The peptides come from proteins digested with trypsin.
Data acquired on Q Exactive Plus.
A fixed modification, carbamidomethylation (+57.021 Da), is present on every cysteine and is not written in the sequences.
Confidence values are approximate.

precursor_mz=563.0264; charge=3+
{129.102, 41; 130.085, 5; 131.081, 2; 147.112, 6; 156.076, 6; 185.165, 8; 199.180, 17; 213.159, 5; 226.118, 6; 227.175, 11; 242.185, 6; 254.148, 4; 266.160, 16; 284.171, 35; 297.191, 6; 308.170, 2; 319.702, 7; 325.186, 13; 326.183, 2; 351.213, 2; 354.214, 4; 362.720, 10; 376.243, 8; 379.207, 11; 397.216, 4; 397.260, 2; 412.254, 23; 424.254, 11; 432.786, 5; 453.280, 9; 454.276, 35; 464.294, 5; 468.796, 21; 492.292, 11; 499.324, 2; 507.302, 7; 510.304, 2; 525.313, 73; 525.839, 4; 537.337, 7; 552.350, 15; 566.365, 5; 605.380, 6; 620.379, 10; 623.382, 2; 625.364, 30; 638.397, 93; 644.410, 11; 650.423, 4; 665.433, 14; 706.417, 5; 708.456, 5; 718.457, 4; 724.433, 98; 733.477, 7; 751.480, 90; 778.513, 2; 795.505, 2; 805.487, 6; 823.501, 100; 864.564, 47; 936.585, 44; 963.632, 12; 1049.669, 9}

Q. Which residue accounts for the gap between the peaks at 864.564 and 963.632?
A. The step is 99.068; valine (V) has residue mass 99.068 and matches it.

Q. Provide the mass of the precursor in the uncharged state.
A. It comes to 1686.057 Da, via (m/z − 1.00728) × 3.

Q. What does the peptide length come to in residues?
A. Residue count: 17.

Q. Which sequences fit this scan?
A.
  ASLKPGAVVILLAGLHK, 0.99

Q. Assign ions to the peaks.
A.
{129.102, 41 y1-18; 130.085, 5 y1-17; 131.081, 2 a2; 147.112, 6 y1; 156.076, 6 unknown; 185.165, 8 int. VI-28; 199.180, 17 int. IL-28; 213.159, 5 int. VI; 226.118, 6 int. PGA; 227.175, 11 int. IL; 242.185, 6 int. LK; 254.148, 4 b3-18; 266.160, 16 y2-18; 284.171, 35 y2; 297.191, 6 unknown; 308.170, 2 int. GLH; 319.702, 7 y6^2; 325.186, 13 int. PGAV; 326.183, 2 unknown; 351.213, 2 unknown; 354.214, 4 int. KPGA; 362.720, 10 b8^2; 376.243, 8 y7^2; 379.207, 11 int. AGLH; 397.216, 4 unknown; 397.260, 2 unknown; 412.254, 23 b9^2; 424.254, 11 int. PGAVV; 432.786, 5 y8^2; 453.280, 9 unknown; 454.276, 35 y4; 464.294, 5 unknown; 468.796, 21 b10^2; 492.292, 11 unknown; 499.324, 2 unknown; 507.302, 7 unknown; 510.304, 2 unknown; 525.313, 73 y5; 525.839, 4 unknown; 537.337, 7 int. PGAVVI; 552.350, 15 unknown; 566.365, 5 unknown; 605.380, 6 unknown; 620.379, 10 unknown; 623.382, 2 unknown; 625.364, 30 b7; 638.397, 93 y6; 644.410, 11 y13^2; 650.423, 4 unknown; 665.433, 14 unknown; 706.417, 5 b8-18; 708.456, 5 y14^2; 718.457, 4 unknown; 724.433, 98 b8; 733.477, 7 unknown; 751.480, 90 y7; 778.513, 2 unknown; 795.505, 2 a9; 805.487, 6 b9-18; 823.501, 100 b9; 864.564, 47 y8; 936.585, 44 b10; 963.632, 12 y9; 1049.669, 9 b11}

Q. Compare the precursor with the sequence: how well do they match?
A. The mass error is +1.0 ppm, as the calculated m/z is 563.0258.

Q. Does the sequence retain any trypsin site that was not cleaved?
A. No missed sites.